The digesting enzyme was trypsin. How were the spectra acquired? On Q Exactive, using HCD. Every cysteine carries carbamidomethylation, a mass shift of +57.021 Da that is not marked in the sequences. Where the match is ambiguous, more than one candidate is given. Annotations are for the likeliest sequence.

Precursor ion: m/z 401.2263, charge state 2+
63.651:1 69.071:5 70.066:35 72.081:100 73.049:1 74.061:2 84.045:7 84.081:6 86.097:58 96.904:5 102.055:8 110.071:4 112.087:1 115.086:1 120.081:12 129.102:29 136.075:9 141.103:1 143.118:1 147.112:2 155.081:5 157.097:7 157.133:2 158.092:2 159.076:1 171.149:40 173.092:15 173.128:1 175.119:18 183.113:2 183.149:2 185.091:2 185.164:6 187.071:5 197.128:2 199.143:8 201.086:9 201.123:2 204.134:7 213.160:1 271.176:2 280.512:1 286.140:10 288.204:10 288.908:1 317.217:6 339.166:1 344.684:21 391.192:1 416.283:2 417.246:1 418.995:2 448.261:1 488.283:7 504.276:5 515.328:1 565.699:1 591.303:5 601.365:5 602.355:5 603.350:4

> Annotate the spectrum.
175.119: y1, 288.204: y2, 417.246: y3, 488.283: y4, 601.365: y5, 201.086: b2, 158.092: y1-NH3, 271.176: y2-NH3, 173.092: a2, 84.045: imm(E-H2O), 86.097: imm(L/I), 102.055: imm(E), 112.087: imm(R-NH3)

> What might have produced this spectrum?
AEIAELR
Chance of being right: 90%
Alternatives: AELAELR 10%
I/L variants: identical fragment masses.

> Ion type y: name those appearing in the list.
y1, y2, y3, y4 and y5.

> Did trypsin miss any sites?
No site was missed.

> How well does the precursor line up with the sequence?
The deviation from the calculated m/z of 401.2269 is -1.5 ppm.